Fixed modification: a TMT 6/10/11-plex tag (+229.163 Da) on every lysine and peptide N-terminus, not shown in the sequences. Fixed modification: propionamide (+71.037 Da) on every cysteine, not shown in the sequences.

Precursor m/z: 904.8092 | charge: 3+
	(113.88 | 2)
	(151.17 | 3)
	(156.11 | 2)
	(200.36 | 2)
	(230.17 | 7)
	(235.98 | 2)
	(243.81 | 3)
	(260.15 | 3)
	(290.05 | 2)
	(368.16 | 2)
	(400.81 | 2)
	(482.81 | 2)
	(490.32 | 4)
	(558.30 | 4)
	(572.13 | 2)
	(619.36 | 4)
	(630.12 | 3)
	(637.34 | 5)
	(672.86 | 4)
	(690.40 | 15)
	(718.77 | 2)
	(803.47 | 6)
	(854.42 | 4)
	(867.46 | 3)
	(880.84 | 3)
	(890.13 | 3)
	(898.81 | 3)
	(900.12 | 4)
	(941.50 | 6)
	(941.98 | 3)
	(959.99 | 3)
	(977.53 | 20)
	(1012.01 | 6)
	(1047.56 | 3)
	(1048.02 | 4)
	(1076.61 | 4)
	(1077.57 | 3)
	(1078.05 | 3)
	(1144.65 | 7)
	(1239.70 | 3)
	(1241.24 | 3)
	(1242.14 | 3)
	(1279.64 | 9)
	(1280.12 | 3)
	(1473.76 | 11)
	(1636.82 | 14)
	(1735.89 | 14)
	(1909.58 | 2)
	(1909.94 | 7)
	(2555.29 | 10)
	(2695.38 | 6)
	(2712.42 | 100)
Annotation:
490.32 y2 +NK
619.36 y3 +E
690.40 y4 +A
803.47 y5 +I
977.53 y6 +C
1076.61 y7 +V
1078.05 y14^2
558.30 b3 +NVD
1144.65 b6 +KND
637.34 b7^2 +E
672.86 b8^2 +A
1473.76 b9 +E
1636.82 b10 +Y
1735.89 b11 +V
1909.94 b12 +C
1012.01 b13^2 +I
898.81 parent-H2O^3
2712.42 parent
230.17 tag ion
Interpretation: NVDKNDEAEYVCIAENK
Estimated confidence: 0.99
Formula: C108[13C]12H193N26[15N]3O39S | Theoretical neutral mass: 2711.4045 Da | Precursor mass error: +0.5 ppm | Explained intensity: 69% | Backbone bonds with an ion: 11 of 16 | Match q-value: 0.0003 | Taxon: Mus musculus | Order taken from the database: N1-D3, K4-D6, N16-K17

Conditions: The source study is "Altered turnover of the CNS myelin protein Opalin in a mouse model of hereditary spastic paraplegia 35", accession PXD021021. Organism(s): Mus musculus. The study asks how loss of fatty acid 2-hydroxylase (FA2H), the cause of spastic paraplegia 35, changes the protein make-up of central nervous system myelin. Brain myelin from wild-type and FA2H knockout mice aged 6, 13 and 17 months was compared by TMT-labelled quantitative proteomics. Recorded for this sample: material: brain myelin; mixed conditions: wild type and FA2H knockout at 6, 13 and 17 months. The peptides result from digestion with trypsin. The mass spectrometer used for acquisition was LTQ Orbitrap Velos. The peak lists were processed by MaxQuant, which moves fragments of known charge to their 1+ m/z.